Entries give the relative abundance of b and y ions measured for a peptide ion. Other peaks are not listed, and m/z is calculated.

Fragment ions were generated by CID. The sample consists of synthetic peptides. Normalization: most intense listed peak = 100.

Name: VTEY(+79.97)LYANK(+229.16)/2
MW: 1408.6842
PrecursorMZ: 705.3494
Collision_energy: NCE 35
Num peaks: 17
330.1660 2 b3+
362.7132 1 y4++
376.2757 50 y1+
490.3187 53 y2+
540.7701 1 y6++
561.3558 61 y3+
573.1956 14 b4+
605.2913 14 y7++
655.8152 100 y8++
686.2797 28 b5+
724.4191 49 y4+
837.5032 20 y5+
849.3430 28 b6+
920.3801 26 b7+
1034.4231 19 b8+
1080.5328 8 y6+
1209.5754 3 y7+

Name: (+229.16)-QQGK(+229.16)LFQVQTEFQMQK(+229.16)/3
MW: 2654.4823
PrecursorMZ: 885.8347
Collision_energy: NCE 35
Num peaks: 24
376.2757 44 y1+
504.3343 22 y2+
507.3290 11 b5++
543.3088 11 b3+
580.8632 33 b6++
635.3748 33 y3+
644.8925 100 b7++
694.4268 56 b8++
758.4560 67 b9++
763.4333 22 y4+
808.9799 44 b10++
821.9266 11 y11++
873.5012 22 b11++
910.5018 44 y5+
947.0353 22 b12++
1011.0646 33 b13++
1013.6508 33 b5+
1039.5444 33 y6+
1076.5848 22 b14++
1085.6084 33 y14++
1140.5920 78 y7+
1149.6377 22 y15++
1268.6506 22 y8+
1367.7190 11 y9+

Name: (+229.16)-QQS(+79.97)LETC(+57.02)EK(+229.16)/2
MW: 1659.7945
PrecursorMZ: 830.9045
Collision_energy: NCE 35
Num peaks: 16
358.2288 37 b1+
376.2757 43 y1+
486.2874 39 b2+
504.7653 6 y6++
505.3183 16 y2+
588.2645 1 y7++
652.2938 1 y8++
665.3490 32 y3+
766.3967 94 y4+
895.4124 85 b5+
996.4601 3 b6+
1008.5233 100 y6+
1156.4907 2 b7+
1175.5217 13 y7+
1285.5333 24 b8+
1303.5802 3 y8+

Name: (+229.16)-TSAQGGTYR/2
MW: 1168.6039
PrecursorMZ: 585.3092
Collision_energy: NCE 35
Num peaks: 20
175.1190 15 y1+
248.6293 6 y4++
331.2179 13 b1+
338.1823 7 y2+
341.1694 3 y6++
376.6879 2 y7++
418.2499 13 b2+
420.2039 2 y8++
439.2299 4 y3+
489.2870 26 b3+
496.2514 12 y4+
553.2729 100 y5+
617.3456 30 b4+
674.3671 14 b5+
681.3315 12 y6+
731.3885 23 b6+
752.3686 17 y7+
832.4362 47 b7+
839.4006 43 y8+
995.4995 39 b8+

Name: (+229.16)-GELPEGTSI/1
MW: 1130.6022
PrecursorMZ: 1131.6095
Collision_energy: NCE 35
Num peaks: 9
416.2343 63 b2+
529.3184 100 b3+
603.2985 24 y6+
626.3711 7 b4+
716.3825 10 y7+
755.4137 72 b5+
812.4351 23 b6+
913.4828 51 b7+
1000.5148 37 b8+

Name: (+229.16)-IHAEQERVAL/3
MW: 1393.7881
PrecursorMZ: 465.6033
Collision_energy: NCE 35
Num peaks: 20
203.1390 8 y2+
240.6602 65 b2++
276.1788 40 b3++
340.7001 71 b4++
343.2543 31 b1+
358.2085 6 y6++
404.7294 42 b5++
458.3085 17 y4+
469.2507 2 b6++
480.3132 95 b2+
526.7778 3 y9++
547.3012 23 b7++
551.3503 20 b3+
587.3511 34 y5+
596.8354 25 b8++
632.3540 100 b9++
680.3929 14 b4+
715.4097 74 y6+
844.4523 23 y7+
915.4894 9 y8+